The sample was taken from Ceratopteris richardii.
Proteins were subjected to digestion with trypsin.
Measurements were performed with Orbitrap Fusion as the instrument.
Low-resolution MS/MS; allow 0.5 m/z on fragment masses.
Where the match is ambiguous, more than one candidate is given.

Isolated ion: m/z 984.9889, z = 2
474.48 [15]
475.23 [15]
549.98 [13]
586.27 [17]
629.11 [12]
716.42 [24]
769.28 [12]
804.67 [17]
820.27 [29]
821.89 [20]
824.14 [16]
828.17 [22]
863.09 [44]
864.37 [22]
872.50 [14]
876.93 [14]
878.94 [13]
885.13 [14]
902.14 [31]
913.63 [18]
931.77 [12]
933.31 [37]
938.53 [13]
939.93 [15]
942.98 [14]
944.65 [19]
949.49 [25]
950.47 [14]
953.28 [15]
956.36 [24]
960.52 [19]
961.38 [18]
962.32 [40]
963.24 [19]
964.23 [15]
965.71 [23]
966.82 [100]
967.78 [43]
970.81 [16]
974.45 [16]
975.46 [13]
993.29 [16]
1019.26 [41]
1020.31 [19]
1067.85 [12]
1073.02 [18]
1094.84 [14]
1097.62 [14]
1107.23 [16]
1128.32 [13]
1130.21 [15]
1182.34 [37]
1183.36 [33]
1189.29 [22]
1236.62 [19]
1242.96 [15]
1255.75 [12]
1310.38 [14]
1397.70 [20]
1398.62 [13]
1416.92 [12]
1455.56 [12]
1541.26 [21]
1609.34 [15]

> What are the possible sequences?
AEINSGSQYGVM(ox)IQNTIK (confidence 99%)

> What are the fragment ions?
y4 475.23; y6 716.42; y15^2 828.17; y7 863.09; y17^2 949.49; y8 962.32; y8 13C 963.24; y9 1019.26; y9 13C 1020.31; y10 1182.34; y10 13C 1183.36; y11 1310.38; y12 1397.70; y12 13C 1398.62

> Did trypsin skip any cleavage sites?
No missed sites.

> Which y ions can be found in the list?
y4, y6, y7, y8, y9, y10, y11, y12, y15 and y17.

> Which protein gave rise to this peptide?
UMP-CMP kinase (KP509_26G002000, A0A8T2RK58), residues 139 to 156.